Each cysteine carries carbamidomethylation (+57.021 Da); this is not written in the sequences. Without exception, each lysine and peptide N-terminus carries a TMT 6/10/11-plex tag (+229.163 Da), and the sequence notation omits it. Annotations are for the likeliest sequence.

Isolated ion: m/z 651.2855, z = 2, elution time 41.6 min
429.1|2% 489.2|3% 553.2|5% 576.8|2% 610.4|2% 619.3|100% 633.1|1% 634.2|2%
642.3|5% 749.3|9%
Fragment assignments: 553.2 is y4; 634.2 is b4; 749.3 is b5; 642.3 is p-18^2
Putative peptide: STSEDCM(ox)AR
Confidence: 90%
PTMs: oxidation on M7
Precursor error: -2.0 ppm
Cleavages seen: 2 of 8
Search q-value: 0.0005
Measured neutral mass: 1300.556 Da

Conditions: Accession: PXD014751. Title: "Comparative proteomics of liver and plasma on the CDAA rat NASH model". The analysed material came from Rattus norvegicus. Experimental condition: strain: Han Wistar (RjHan:WI); time: 12 weeks on diet; diet: CDAA and CSAA animals mixed in one TMT plex. Digestion of the proteins employed trypsin. Setup: Orbitrap Fusion Lumos, CID. Expect fragment mass errors of up to 0.5 m/z.